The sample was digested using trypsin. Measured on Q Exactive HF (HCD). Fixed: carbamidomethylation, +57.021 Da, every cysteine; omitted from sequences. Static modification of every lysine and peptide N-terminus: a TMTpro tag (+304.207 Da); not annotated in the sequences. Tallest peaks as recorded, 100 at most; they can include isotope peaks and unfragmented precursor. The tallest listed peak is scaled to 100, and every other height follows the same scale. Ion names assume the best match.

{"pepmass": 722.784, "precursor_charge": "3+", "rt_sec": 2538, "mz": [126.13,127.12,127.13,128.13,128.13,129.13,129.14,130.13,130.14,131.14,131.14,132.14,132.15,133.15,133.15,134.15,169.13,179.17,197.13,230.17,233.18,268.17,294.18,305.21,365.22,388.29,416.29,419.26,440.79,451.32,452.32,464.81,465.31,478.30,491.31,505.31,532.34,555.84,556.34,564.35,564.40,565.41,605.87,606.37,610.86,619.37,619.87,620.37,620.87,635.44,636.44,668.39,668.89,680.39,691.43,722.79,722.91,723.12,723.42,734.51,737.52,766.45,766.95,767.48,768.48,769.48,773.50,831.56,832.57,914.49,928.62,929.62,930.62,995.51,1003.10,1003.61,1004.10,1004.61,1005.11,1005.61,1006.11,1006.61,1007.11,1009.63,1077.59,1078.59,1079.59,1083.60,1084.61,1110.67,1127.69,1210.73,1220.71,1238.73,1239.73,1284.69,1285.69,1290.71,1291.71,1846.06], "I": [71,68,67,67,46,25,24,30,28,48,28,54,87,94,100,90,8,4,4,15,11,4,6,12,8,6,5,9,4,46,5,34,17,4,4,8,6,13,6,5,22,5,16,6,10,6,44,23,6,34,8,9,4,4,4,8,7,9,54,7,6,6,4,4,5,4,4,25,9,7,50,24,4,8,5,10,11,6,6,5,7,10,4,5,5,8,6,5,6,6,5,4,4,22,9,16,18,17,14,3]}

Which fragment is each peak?
126.13 → reporter
127.12 → reporter
127.13 → reporter
128.13 → reporter
128.13 → reporter
129.13 → reporter
129.14 → reporter
130.13 → reporter
130.14 → reporter
131.14 → reporter
131.14 → reporter
132.14 → reporter
132.15 → reporter
133.15 → reporter
133.15 → reporter
134.15 → reporter
169.13 → internal PV-CO
197.13 → internal PV
268.17 → internal PVA
294.18 → internal PPV
305.21 → intact tag
365.22 → internal PPVA
416.29 → y5^2
440.79 → b2^2
451.32 → y1
452.32 → y1+i
464.81 → y6^2
465.31 → y6^2+i
478.30 → internal PPVAL
505.31 → b3^2
555.84 → b4^2
556.34 → b4^2+i
564.40 → y2
565.41 → y2+i
610.86 → b5-H2O^2
619.87 → b5^2
620.37 → b5^2+i
620.87 → b5^2+2i
635.44 → y3
636.44 → y3+i
668.39 → b6^2
668.89 → b6^2+i
722.79 → parent^3
723.12 → parent^3+i
734.51 → y4
737.52 → b1
766.45 → b8^2
766.95 → b8^2+i
831.56 → y5
832.57 → y5+i
928.62 → y6
929.62 → y6+i
930.62 → y6+2i
1110.67 → b4
1210.73 → a5
1220.71 → b5-H2O
1238.73 → b5
1239.73 → b5+i

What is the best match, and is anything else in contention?
KE[Methyl]ETQPPVALK
Confidence: 0.90
Next best: nothing close

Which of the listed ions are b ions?
b1, b2, b3, b4, b5, b6 and b8.

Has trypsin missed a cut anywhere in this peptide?
Cleavage did not occur after K1; the total is 1.

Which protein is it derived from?
SERPINE1 mRNA-binding protein 1 (SERBP1, Q8NC51), residues 92 to 102.